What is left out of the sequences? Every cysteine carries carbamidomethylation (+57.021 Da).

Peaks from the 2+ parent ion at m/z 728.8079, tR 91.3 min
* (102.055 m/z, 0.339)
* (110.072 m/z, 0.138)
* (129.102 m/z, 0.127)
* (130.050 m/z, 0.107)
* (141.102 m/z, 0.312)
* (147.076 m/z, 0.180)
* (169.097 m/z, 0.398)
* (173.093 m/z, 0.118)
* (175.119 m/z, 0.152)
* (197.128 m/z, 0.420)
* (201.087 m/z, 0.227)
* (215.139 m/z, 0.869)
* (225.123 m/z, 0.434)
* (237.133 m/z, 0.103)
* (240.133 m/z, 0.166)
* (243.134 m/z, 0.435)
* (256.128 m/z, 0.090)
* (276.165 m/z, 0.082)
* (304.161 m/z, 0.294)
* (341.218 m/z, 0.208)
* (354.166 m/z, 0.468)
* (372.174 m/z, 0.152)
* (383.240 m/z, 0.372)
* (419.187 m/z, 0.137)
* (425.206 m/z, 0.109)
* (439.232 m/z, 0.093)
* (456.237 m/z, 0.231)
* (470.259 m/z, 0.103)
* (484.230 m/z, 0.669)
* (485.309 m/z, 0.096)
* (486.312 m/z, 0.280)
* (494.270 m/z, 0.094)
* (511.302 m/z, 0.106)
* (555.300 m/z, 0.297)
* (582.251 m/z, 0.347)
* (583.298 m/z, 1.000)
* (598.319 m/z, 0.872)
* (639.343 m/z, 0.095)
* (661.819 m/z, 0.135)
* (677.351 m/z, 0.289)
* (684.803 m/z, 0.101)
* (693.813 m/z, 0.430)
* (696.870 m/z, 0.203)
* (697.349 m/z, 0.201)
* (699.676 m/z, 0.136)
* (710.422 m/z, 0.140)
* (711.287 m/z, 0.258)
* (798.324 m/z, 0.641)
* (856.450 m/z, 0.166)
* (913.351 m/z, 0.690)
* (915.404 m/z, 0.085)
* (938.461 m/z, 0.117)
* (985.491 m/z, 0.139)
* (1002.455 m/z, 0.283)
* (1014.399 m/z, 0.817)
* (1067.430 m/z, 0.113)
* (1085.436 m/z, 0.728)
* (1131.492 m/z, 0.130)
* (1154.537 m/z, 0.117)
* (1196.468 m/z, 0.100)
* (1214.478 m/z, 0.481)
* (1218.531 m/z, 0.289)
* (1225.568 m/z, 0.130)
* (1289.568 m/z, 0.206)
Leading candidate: ELEATDSEYDRE
Assignment confidence: 99%
Could also be: none
Formula: C59H89N15O28; Monoisotopic mass: 1455.6001 Da; Mass error: +0.8 ppm; Matched intensity: 44%; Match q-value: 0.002; Peptide ends: one end was not made by the enzyme; Order not shown by the fragments: E1-L2, R11-E12
Peak identities:
215.139 → a2
1014.399 → y8
1085.436 → y9
913.351 → y7
798.324 → y6
1214.478 → y10
354.166 → b3-18
243.134 → b2
225.123 → b2-18
582.251 → y4
102.055 → a1
304.161 → y2
711.287 → y5
201.087 → internal EA
372.174 → b3
419.187 → y3
173.093 → internal AT
1067.430 → y9-18
425.206 → b4-18
130.050 → y1-18
1196.468 → y10-18

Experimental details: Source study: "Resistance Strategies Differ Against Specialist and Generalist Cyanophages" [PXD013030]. Sample details: organism: Synechococcus; treatment: cyanophage infection. Digestion was done with trypsin. Acquisition: HCD on Q Exactive.